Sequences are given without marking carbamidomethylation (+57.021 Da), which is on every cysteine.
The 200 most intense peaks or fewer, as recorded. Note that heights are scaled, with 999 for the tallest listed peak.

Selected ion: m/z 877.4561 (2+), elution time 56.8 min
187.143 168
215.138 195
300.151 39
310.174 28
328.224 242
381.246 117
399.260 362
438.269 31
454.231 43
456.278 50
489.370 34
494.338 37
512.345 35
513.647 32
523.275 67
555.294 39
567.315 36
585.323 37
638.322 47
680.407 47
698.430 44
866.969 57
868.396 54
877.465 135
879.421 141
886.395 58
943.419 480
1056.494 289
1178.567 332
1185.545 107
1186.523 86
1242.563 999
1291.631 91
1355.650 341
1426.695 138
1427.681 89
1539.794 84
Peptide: TILAIGELGTM(ox)DNVYK
P(correct): 99%
Alternative assignments: nothing close
Calculated mass: 1752.8968 Da; Mass error: +0.5 ppm; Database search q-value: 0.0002; Precursor neutral mass: 1752.898 Da; Stretches of unproven order: T1-I2, T10-M11, D12-V14, Y15-K16
What each peak is: 187.143: a(2); 215.138: b(2); 310.174: y(2); 328.224: b(3); 381.246: b(4)-H2O; 399.260: b(4); 494.338: b(5)-H2O; 512.345: b(5); 638.322: y(5); 680.407: b(7)-H2O; 868.396: y(7)-H2O; 879.421: y(8)-CH4SO; 886.395: y(7); 943.419: y(8); 1056.494: y(9); 1178.567: y(11)-CH4SO; 1185.545: y(10); 1242.563: y(11); 1355.650: y(12); 1426.695: y(13); 1427.681: b(14)-NH3; 1539.794: y(14)

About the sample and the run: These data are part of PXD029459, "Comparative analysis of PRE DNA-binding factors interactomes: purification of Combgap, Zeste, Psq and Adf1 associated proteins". The material is from Drosophila melanogaster. Conditions of this sample: strain: S2 cells; material: nuclear extract; extract: immunoprecipitation eluate. Digestion protease: trypsin. The mass spectrometer used for acquisition was Orbitrap Fusion Lumos.